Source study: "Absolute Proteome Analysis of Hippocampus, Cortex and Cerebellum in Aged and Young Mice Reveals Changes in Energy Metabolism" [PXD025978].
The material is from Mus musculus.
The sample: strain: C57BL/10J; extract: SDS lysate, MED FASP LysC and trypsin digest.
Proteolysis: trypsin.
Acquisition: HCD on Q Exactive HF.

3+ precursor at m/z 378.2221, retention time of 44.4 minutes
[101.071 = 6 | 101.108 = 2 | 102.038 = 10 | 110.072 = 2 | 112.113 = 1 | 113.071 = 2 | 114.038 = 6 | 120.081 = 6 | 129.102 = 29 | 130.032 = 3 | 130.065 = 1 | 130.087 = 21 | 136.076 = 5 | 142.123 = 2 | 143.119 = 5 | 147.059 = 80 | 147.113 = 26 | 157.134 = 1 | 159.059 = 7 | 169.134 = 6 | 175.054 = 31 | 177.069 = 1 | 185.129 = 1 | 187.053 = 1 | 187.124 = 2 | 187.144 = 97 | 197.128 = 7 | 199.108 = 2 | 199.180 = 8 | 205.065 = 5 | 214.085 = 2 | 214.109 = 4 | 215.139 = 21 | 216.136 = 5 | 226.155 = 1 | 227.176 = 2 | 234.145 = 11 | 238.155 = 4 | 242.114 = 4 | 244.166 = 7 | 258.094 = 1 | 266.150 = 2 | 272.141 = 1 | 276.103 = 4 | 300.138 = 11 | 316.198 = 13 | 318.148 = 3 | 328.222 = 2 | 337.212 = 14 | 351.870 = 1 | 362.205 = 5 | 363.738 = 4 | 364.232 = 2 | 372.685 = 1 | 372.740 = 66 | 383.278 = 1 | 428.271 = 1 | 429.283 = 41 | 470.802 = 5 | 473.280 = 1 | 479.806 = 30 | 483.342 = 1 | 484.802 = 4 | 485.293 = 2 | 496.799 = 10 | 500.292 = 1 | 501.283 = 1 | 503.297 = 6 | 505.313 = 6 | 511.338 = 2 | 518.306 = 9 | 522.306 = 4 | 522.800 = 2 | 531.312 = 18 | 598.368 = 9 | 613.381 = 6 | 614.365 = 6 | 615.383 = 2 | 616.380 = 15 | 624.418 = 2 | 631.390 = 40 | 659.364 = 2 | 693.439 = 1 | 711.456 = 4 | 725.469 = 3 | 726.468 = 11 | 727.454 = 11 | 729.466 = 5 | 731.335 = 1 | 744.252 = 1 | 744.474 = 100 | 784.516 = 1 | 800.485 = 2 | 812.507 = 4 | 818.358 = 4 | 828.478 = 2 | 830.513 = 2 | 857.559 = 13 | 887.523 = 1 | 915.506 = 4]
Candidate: ACTILLRGASK
Probability correct: 99%
Other contenders: none close
Mods: none
Molecular formula: C48H89N15O14S
Precursor mass error: +0.9 ppm
Share of listed intensity explained: 79%
Cleavages seen: 10 of 10
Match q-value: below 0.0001
Source protein: T-complex protein 1 subunit gamma (Cct3, P80318)
Residues: 371-381
Organism: Mus musculus
Neutral mass: 1131.644 Da
Order not fixed by the main ion series: none
Explained peaks:
101.108  imm(K)
129.102  y1-H2O
130.087  y1-NH3
147.059  a2
147.113  y1
175.054  b2
177.069  int(CT-CO)
187.053  int(CT-H2O)
187.144  int(TI-CO)
197.128  int(TI-H2O)
199.180  int(IL-CO)
205.065  int(CT)
215.139  int(TI)
216.136  y2-H2O
227.176  int(IL)
234.145  y2
258.094  b3-H2O
276.103  b3
300.138  int(CTI-H2O)
316.198  y6++
318.148  int(CTI)
328.222  int(TIL)
362.205  y4
363.738  y7-H2O++
364.232  y7-NH3++
372.740  y7++
383.278  int(LLR)
429.283  y8++
470.802  y9-H2O++
479.806  y9++
500.292  y5-H2O
501.283  y5-NH3
518.306  y5
522.306  y10-H2O++
522.800  y10-NH3++
531.312  y10++
613.381  y6-H2O
614.365  y6-NH3
631.390  y6
726.468  y7-H2O
727.454  y7-NH3
744.474  y7
800.485  a8
828.478  b8
857.559  y8